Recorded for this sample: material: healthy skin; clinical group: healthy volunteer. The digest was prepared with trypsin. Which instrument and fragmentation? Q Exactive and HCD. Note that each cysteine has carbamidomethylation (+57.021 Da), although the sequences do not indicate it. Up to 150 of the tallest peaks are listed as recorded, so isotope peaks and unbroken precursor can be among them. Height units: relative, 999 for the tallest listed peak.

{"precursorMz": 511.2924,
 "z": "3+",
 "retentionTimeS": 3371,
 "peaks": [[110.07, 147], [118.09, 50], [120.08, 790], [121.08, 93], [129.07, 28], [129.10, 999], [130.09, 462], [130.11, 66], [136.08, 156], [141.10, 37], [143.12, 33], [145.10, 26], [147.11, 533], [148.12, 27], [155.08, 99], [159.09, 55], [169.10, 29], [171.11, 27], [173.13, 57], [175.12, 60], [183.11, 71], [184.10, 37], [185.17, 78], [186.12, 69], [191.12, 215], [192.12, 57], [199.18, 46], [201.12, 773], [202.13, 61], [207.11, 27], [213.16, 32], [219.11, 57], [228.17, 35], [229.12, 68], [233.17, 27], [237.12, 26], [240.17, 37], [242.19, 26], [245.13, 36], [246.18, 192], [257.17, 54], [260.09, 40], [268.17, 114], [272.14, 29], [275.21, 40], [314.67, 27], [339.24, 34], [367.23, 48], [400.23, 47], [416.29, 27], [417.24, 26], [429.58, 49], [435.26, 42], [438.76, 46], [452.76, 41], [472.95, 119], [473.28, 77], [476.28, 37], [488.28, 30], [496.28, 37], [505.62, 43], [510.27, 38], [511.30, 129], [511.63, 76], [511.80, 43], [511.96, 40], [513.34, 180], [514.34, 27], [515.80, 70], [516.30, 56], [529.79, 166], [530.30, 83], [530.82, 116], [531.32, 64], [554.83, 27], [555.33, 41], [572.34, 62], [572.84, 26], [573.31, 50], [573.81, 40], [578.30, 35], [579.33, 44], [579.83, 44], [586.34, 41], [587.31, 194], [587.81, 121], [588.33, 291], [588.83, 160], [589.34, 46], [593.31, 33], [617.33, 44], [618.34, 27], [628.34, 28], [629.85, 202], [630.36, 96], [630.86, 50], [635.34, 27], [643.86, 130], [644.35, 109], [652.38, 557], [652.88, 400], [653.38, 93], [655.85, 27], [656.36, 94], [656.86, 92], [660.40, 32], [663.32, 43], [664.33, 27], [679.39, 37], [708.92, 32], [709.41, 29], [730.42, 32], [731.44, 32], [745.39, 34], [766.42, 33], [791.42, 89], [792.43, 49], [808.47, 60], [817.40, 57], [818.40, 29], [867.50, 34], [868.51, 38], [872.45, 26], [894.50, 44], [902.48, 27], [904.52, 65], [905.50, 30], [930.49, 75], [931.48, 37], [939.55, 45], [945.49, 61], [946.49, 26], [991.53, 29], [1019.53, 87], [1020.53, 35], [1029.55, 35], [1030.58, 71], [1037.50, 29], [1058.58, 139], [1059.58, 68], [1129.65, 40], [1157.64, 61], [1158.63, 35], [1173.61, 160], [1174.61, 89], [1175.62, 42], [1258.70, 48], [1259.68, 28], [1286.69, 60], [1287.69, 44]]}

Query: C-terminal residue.
That is lysine (K).

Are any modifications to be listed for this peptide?
No, none.

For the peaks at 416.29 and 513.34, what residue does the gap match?
With a residue mass of 97.05, proline (P) matches the gap of 97.05.

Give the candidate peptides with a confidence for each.
DLKDRPFFPGLVK (99%)

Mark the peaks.
120.08,immonium F
121.08,immonium F M+1
129.10,y1-H2O
130.09,y1-NH3
130.11,y1-H2O M+1
143.12,int(GL-CO)
147.11,y1
148.12,y1 M+1
155.08,int(PG)
171.11,int(GL)
185.17,int(LV-CO)
201.12,a2
202.13,a2 M+1
213.16,int(LV)
228.17,y2-H2O
229.12,b2
242.19,int(LK)
245.13,int(PF)
246.18,y2
257.17,y5^2+
268.17,int(PGL)
272.14,int(DR)
314.67,b5^2+
367.23,int(PGLV)
400.23,int(KDR)
416.29,y4
435.26,y11^3+
472.95,y12^3+
473.28,y12^3+ M+1
505.62,parent-NH3^3+
513.34,y5
514.34,y5 M+1
530.82,y9^2+
531.32,y9^2+ M+1
578.30,b10-H2O^2+
579.33,y10-H2O^2+
579.83,y10-H2O^2+ M+1
587.31,b10^2+
587.81,b10^2+ M+1
588.33,y10^2+
588.83,y10^2+ M+1
589.34,y10^2+ M+2
628.34,b5
635.34,b11-NH3^2+
643.86,b11^2+
644.35,b11^2+ M+1
652.38,y11^2+
652.88,y11^2+ M+1
653.38,y11^2+ M+2
708.92,y12^2+
709.41,y12^2+ M+1
872.45,b7
904.52,y8
1019.53,b8
1020.53,b8 M+1
1157.64,y10-H2O
1158.63,y10-NH3
1173.61,b10
1174.61,b10 M+1
1175.62,b10 M+2
1258.70,a11
1286.69,b11
1287.69,b11 M+1